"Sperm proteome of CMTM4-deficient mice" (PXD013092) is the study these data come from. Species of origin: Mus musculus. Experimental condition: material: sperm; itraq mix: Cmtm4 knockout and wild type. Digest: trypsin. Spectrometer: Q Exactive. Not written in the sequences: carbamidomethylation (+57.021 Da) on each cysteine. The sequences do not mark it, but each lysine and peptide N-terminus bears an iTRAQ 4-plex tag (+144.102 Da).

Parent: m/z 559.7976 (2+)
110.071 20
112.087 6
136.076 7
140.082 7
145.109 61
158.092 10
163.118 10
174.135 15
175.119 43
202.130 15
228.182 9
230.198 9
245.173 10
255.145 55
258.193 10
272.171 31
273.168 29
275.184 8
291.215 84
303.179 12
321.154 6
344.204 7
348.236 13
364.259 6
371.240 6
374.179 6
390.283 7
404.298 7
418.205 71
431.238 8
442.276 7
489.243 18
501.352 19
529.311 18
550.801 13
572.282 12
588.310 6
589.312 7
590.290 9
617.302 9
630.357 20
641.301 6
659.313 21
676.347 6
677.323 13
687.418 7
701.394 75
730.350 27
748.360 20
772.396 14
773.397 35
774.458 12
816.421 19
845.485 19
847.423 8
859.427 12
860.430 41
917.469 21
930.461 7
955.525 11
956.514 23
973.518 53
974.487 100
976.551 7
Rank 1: GTDATSAVPR
Match probability: 99%
Explained intensity: 48%
Cleavages seen: 9 of 9
Protein: Long-chain-fatty-acid--CoA ligase ACSBG2 (Acsbg2, Q2XU92)
Protein positions: 13-22
Protein's organism: Mus musculus
Measured neutral mass: 1117.581 Da
Identified fragments:
110.071 20 ?
112.087 6 imm R-17
136.076 7 ?
140.082 7 ?
145.109 61 whole tag
158.092 10 y1-17
163.118 10 ?
174.135 15 a1
175.119 43 y1
202.130 15 b1
228.182 9 ?
230.198 9 ?
245.173 10 ?
255.145 55 y2-17
258.193 10 ?
272.171 31 y2
273.168 29 ?
275.184 8 a2
291.215 84 ?
303.179 12 b2
321.154 6 ?
344.204 7 ?
348.236 13 ?
364.259 6 ?
371.240 6 y3
374.179 6 ?
390.283 7 ?
404.298 7 ?
418.205 71 b3
431.238 8 ?
442.276 7 y4
489.243 18 b4
501.352 19 ?
529.311 18 y5
550.801 13 ?
572.282 12 b5-18
588.310 6 ?
589.312 7 ?
590.290 9 b5
617.302 9 ?
630.357 20 y6
641.301 6 ?
659.313 21 b6-18
676.347 6 ?
677.323 13 b6
687.418 7 ?
701.394 75 y7
730.350 27 b7-18
748.360 20 b7
772.396 14 ?
773.397 35 ?
774.458 12 ?
816.421 19 y8
845.485 19 ?
847.423 8 b8
859.427 12 ?
860.430 41 ?
917.469 21 y9
930.461 7 ?
955.525 11 ?
956.514 23 ?
973.518 53 ?
974.487 100 ?
976.551 7 ?